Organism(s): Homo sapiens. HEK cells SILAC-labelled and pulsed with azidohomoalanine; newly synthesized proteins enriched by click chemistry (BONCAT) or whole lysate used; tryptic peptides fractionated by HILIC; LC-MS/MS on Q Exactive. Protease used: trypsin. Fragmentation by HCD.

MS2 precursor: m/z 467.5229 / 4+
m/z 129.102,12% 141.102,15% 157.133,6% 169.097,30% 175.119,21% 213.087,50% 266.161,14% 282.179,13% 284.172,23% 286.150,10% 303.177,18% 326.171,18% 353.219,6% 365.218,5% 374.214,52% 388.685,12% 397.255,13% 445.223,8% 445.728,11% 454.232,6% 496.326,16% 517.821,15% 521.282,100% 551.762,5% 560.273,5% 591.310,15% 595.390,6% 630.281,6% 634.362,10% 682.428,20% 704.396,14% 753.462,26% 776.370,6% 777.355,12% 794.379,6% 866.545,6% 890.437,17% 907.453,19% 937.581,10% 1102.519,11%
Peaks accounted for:
y(2) +HK 284.172
y(3) +I 397.255
y(4) +V 496.326
y(5) +V 595.390
y(6) +S 682.428
y(7) +A 753.462
y(8) +L 866.545
y(9) +A 937.581
y(10)++ +P 517.821
b(5) 591.310
b(6) +L 704.396
y(1)-H2O 129.102
y(2)-H2O 266.161
PAL internal 282.179
PALA internal 353.219
Proposed peptides: {"FKDSLLEPALASVVIHK": 0.99}
Mods: none
Molecular formula: C87H143N21O24
Theoretical neutral mass: 1866.0615 Da
Explained intensity: 31%
Bond coverage: 11 of 16
Protein match: Fidgetin-like protein 1 (FIGNL1, Q6PIW4)
Organism: Homo sapiens